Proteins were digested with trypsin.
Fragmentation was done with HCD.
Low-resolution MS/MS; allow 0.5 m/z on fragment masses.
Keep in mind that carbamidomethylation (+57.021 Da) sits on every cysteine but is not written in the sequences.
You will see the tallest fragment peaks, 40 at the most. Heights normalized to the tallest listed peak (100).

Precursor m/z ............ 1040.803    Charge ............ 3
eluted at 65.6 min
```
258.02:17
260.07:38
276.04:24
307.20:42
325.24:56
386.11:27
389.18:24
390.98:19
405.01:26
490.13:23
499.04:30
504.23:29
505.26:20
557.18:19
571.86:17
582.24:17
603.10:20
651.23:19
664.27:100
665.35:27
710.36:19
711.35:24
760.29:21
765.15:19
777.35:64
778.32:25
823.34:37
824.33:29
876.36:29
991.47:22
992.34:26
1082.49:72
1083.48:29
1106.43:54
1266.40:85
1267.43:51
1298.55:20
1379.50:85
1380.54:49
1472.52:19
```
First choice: KPVPCQICVCDNGNVLCDDVICDELK, probability 0.99
Modifications: only the fixed ones; Theoretical neutral mass: 3119.3854 Da; Share of listed intensity explained: 72%; Bond coverage: 16 of 25; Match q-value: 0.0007; Peptide ends: one end was not made by the enzyme; Order not shown by the fragments: K1-V3, P4-C5, C8-V9, C10-G13, N14-V15, L25-K26
Ion assignments: 664.27 -> y5, 1266.40 -> y10, 1379.50 -> y11, 1082.49 -> b9, 777.35 -> y6, 325.24 -> b3, 1106.43 -> y9, 1267.43 -> y10 13C, 1380.54 -> y11 13C, 307.20 -> b3-H2O, 260.07 -> y2, 823.34 -> b7, 876.36 -> y7, 1083.48 -> b9 13C, 504.23 -> y4, 665.35 -> y5 13C, 778.32 -> y6 13C, 389.18 -> y3, 991.47 -> y8, 760.29 -> y6-NH3, 765.15 -> b13 2+, 710.36 -> b6, 582.24 -> b5